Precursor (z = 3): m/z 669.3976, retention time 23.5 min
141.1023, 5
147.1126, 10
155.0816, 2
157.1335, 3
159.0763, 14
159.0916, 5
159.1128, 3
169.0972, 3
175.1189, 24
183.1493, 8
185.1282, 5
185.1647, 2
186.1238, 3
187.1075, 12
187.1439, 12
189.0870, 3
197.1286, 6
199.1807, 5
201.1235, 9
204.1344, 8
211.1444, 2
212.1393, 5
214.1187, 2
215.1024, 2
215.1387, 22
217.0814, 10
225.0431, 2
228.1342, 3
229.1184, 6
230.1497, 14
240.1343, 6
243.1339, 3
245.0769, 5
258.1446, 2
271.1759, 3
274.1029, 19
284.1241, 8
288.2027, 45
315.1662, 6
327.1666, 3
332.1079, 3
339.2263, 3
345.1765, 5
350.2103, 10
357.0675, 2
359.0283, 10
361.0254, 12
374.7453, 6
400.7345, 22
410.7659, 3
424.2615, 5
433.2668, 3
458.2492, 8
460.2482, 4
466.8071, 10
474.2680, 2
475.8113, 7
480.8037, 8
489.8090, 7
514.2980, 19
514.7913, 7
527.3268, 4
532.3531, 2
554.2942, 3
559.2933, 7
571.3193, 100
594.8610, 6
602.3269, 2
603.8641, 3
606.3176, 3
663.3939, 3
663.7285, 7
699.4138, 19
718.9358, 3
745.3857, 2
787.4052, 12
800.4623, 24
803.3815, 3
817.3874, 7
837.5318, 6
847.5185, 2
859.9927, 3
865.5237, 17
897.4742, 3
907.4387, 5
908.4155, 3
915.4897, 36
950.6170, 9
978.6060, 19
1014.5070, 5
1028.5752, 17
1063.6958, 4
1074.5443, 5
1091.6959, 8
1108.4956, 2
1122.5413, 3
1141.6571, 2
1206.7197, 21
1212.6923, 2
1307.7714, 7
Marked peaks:
- 175.1189: y(1)
- 288.2027: y(2)
- 514.2980: y(4)
- 571.3193: y(5)
- 699.4138: y(6)
- 350.2103: y(6)(2+)
- 800.4623: y(7)
- 400.7345: y(7)(2+)
- 915.4897: y(8)
- 458.2492: y(8)(2+)
- 1028.5752: y(9)
- 514.7913: y(9)(2+)
- 1141.6571: y(10)
- 1212.6923: y(11)
- 243.1339: b(2)
- 527.3268: b(4)
- 865.5237: b(8)
- 433.2668: b(8)(2+)
- 978.6060: b(9)
- 489.8090: b(9)(2+)
- 1091.6959: b(10)
- 1206.7197: b(11)
- 603.8641: b(11)(2+)
- 1307.7714: b(12)
- 859.9927: b(16)(2+)
- 271.1759: y(2)-17
- 554.2942: y(5)-17
- 897.4742: y(8)-18
- 847.5185: b(8)-18
- 424.2615: b(8)-18(2+)
- 480.8037: b(9)-18(2+)
- 594.8610: b(11)-18(2+)
- 215.1387: a(2)
- 837.5318: a(8)
- 950.6170: a(9)
- 1063.6958: a(10)
- 663.3939: precursor-18(3+)
- 155.0816: int(GP)
- 157.1335: int(AL-28)
- 185.1282: int(AL)
- 186.1238: int(KG)
- 189.0870: int(DT-28)
- 197.1286: int(PV)
- 201.1235: int(LD-28)
- 212.1393: int(TK-18)
- 217.0814: int(DT)
- 229.1184: int(LD)
- 230.1497: int(TK)
- 284.1241: int(GPE)
- 327.1666: int(DTK-18)
- 345.1765: int(DTK)
Proposed peptide: ELKRPVAALLDTKGPEIR
How sure: very high, 99%
Modifications: none
Chemical formula: C89H156N26O26
Monoisotopic mass: 2005.1684 Da
Precursor error: +1.3 ppm
Bonds covered: 12 of 17
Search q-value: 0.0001
Protein: Pyruvate kinase (pyk, C7GDZ5)
Residues: 57-74
Organism: Roseburia intestinalis

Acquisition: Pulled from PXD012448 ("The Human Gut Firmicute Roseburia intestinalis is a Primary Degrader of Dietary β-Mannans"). Source organism: Roseburia intestinalis L1-82. The study asks how the gut Firmicute Roseburia intestinalis degrades dietary β-mannans. Cultures grown on YCFA with glucose or acetylated galactoglucomannan (AcGGM) as sole carbon source were compared by label-free proteomics of gel-fractionated proteins. Digestion protease: trypsin. The instrument was Q Exactive, and the fragmentation method was HCD.